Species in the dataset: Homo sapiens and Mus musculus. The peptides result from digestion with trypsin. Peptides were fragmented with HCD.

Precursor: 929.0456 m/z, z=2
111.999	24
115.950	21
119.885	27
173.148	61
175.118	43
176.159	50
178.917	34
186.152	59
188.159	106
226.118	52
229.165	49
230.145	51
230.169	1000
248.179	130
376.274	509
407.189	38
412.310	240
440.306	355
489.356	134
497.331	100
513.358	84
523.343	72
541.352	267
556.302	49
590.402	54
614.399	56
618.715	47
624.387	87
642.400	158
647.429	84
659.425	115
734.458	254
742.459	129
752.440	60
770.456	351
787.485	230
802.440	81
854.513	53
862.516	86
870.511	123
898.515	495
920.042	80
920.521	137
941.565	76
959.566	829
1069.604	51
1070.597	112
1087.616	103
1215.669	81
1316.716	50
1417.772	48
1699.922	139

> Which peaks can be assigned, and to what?
y1+ +K[TMT6plex] 376.274
y2+ +L 489.356
y3+ +T 590.402
y4+ +G 647.429
y5+ +S 734.458
y6+ +Q 862.516
y7+ +P 959.566
y8+ +Q 1087.616
y9+ +Q 1215.669
y10+ +T 1316.716
y11+ +T 1417.772
b2+ +[TMT6plex]-PL 440.306
b3+ +T 541.352
b4+ +T 642.400
b5+ +Q 770.456
b6+ +Q 898.515
y7-H2O+ 941.565
y8-H2O+ 1069.604
y8-NH3+ 1070.597
b3-H2O+ 523.343
b4-H2O+ 624.387
b5-H2O+ 752.440
a2+ 412.310
a3+ 513.358
a5+ 742.459
precursor-H2O++ 920.042
precursor-NH3++ 920.521
int. QP 226.118
cleaved tag 230.169

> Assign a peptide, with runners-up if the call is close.
1. [TMT6plex]-PLTTQQPQSGTLK[TMT6plex] 99%

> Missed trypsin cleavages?
None present.

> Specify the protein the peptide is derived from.
Synapsin-2 (SYN2, Q92777, Homo sapiens), residues 429 to 441; the same sequence is also encoded elsewhere (other genes: 1).

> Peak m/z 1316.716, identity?
For m/z 1316.716, the assignment is y10+: the last 10 residues (TQQPQSGTLK), charge 1+.

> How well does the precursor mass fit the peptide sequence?
Calculation gives m/z 929.0459, hence an error of -0.4 ppm.